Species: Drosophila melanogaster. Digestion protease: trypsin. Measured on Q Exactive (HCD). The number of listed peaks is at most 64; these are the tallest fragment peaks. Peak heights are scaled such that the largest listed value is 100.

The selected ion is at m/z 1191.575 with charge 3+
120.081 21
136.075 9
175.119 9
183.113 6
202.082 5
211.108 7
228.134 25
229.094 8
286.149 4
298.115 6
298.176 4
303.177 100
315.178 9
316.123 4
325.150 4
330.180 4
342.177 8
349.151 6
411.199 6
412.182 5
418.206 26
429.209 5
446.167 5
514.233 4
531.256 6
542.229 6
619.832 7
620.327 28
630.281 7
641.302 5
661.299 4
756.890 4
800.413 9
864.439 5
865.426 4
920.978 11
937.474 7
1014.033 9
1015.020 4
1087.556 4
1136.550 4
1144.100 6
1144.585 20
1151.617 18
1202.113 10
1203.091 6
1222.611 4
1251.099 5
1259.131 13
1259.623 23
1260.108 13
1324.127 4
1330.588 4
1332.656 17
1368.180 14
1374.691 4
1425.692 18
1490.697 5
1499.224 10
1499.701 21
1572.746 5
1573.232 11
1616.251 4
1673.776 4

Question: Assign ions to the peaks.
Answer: 120.081 -> immonium F, 175.119 -> y1, 202.082 -> internal NS, 211.108 -> b2-NH3, 228.134 -> b2, 229.094 -> internal NN, 286.149 -> y2-NH3, 298.115 -> internal NNS-H2O, 298.176 -> internal VPT, 303.177 -> y2, 316.123 -> internal NNS, 325.150 -> b3-NH3, 342.177 -> b3, 349.151 -> internal NSF, 411.199 -> b4-H2O, 412.182 -> b4-NH3, 418.206 -> y3, 429.209 -> b4, 620.327 -> y11^2, 630.281 -> y5, 756.890 -> y14^2, 800.413 -> y15^2, 864.439 -> y16^2, 920.978 -> y17^2, 1014.033 -> y19^2, 1087.556 -> y20^2, 1144.585 -> y21^2, 1202.113 -> y22^2, 1222.611 -> y11-NH3, 1259.131 -> y23^2, 1259.623 -> y23^2 M+1, 1324.127 -> y24-NH3^2, 1332.656 -> y24^2, 1368.180 -> y25^2, 1425.692 -> y26^2, 1490.697 -> y27-NH3^2, 1499.224 -> y27^2, 1572.746 -> y28^2, 1616.251 -> y29^2

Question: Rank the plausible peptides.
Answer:
1) LNNSFFDAFNDNFSVIQSSSVPTGVVRPN(deam)DQR, high, 98%

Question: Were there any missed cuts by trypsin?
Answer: No missed sites.